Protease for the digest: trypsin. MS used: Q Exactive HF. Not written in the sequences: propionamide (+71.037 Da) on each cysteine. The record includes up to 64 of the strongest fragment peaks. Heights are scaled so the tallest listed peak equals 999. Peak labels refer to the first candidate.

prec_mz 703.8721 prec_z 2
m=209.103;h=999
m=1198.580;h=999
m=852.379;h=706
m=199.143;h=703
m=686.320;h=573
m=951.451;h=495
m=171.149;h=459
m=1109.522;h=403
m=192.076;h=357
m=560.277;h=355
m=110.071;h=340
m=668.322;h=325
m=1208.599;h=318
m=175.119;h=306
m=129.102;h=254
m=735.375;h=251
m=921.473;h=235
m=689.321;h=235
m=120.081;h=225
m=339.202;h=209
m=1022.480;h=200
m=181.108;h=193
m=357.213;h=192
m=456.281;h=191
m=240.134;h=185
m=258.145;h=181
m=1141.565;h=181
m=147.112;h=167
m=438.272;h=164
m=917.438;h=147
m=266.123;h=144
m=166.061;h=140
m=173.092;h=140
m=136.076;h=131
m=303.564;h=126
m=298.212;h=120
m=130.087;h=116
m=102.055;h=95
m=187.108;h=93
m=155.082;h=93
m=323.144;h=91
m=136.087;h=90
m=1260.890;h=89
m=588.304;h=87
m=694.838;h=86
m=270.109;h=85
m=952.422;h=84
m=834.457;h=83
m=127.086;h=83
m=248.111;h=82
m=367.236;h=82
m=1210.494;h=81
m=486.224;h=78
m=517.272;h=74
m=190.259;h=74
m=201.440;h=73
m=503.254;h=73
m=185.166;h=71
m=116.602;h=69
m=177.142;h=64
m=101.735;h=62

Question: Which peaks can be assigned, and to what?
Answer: 102.055 is E immonium | 136.076 is Y immonium | 171.149 is a2+ | 175.119 is y1+ | 199.143 is b2+ | 240.134 is int VSA-H2O | 258.145 is int VSA | 298.212 is b3+ | 357.213 is int VVSA | 367.236 is b4-H2O+ | 438.272 is b5-H2O+ | 456.281 is b5+ | 486.224 is y5-NH3+ | 503.254 is y5+ | 560.277 is y6+ | 689.321 is y7+ | 852.379 is y8+ | 951.451 is y9+ | 1022.480 is y10+ | 1109.522 is y11+ | 1208.599 is y12+

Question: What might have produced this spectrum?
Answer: VVVSAVYEGGAAER
Posterior probability: 0.90

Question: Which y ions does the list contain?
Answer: y1, y5, y6, y7, y8, y9, y10, y11 and y12.

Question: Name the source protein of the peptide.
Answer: Harmonin (USH1C, Q3MHQ0), residues 479 to 492.

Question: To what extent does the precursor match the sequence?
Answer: We calculate m/z 703.8673, so the error is +6.8 ppm.

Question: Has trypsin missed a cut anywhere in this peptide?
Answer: It has none.